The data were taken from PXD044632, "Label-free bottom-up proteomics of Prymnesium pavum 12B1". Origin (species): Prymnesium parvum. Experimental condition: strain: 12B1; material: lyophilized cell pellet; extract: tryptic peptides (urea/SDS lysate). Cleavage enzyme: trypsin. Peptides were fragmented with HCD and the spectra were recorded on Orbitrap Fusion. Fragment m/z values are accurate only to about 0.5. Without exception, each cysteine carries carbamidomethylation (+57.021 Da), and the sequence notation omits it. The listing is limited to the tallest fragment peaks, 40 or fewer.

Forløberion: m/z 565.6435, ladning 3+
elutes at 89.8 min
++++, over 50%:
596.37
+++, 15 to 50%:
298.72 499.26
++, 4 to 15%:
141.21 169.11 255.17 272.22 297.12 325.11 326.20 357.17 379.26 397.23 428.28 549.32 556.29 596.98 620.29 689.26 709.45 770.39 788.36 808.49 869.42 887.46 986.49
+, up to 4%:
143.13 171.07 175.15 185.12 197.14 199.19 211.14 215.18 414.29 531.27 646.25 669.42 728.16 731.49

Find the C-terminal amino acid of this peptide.
That is arginine (R).

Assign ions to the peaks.
ion	m/z
y6	596.37
y6^2	298.72
y5	499.26
b8	788.36
b9	887.46
y4	428.28
y7	709.45
y8	808.49
b7	689.26
y2	272.22
y2-NH3	255.17
b10	986.49
b9-H2O	869.42
b8-H2O	770.39
b4	357.17
b6-H2O	556.29
b2	143.13
y1	175.15
b5	414.29

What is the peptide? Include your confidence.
{"AALTGCDVVVIPAGVPR": "99%"}

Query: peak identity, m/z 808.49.
That's y8 at m/z 808.49, in other words the last 8 residues (VIPAGVPR), charge 1+.